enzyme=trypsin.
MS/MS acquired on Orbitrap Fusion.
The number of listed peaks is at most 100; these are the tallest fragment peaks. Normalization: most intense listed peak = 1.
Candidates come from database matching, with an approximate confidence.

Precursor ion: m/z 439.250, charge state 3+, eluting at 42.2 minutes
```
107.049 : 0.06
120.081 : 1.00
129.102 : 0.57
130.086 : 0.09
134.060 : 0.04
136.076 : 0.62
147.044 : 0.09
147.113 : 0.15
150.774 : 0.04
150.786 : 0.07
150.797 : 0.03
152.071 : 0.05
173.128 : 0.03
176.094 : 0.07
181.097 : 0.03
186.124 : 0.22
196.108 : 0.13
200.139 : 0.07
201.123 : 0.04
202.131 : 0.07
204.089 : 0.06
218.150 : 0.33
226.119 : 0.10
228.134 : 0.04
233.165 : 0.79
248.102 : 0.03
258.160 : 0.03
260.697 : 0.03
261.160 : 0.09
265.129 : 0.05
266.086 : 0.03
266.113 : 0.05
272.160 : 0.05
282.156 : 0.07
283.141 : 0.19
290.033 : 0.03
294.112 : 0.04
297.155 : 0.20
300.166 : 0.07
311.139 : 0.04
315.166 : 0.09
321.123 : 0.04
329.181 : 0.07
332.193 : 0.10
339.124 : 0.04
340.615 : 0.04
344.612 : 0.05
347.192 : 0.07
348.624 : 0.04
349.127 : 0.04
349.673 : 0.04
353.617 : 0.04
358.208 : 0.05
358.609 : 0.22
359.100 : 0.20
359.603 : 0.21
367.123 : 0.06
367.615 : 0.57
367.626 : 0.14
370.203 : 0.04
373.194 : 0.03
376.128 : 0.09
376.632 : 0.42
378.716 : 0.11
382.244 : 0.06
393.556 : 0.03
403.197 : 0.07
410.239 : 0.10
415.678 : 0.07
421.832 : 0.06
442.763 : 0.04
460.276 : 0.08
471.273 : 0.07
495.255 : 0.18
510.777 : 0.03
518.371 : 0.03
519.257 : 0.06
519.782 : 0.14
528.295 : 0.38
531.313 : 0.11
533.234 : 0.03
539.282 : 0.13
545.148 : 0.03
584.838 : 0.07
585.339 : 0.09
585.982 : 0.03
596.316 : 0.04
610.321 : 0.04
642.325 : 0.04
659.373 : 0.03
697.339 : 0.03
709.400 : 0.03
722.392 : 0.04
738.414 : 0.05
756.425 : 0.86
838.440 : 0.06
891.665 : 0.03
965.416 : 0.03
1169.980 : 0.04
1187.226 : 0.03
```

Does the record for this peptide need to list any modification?
No modifications to list.

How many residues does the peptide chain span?
It has 12 residues.

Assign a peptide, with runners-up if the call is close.
FINGKPQAIEAK (99%)

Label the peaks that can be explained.
147.113 y1
218.150 y2
347.192 y3
460.276 y4
531.313 y5
659.373 y6
756.425 y7
378.716 y7++
442.763 y8++
471.273 y9++
528.295 y10++
584.838 y11++
261.160 b2
129.102 y1-H2O
130.086 y1-NH3
200.139 y2-H2O
201.123 y2-NH3
329.181 y3-H2O
738.414 y7-H2O
370.203 y7-NH3++
519.782 y10-NH3++
233.165 a2
297.155 int(PQA)
300.166 int(NGK)
410.239 int(PQAI)
539.282 int(PQAIE)
610.321 int(PQAIEA)
120.081 imm. F
585.339 y11++ isotope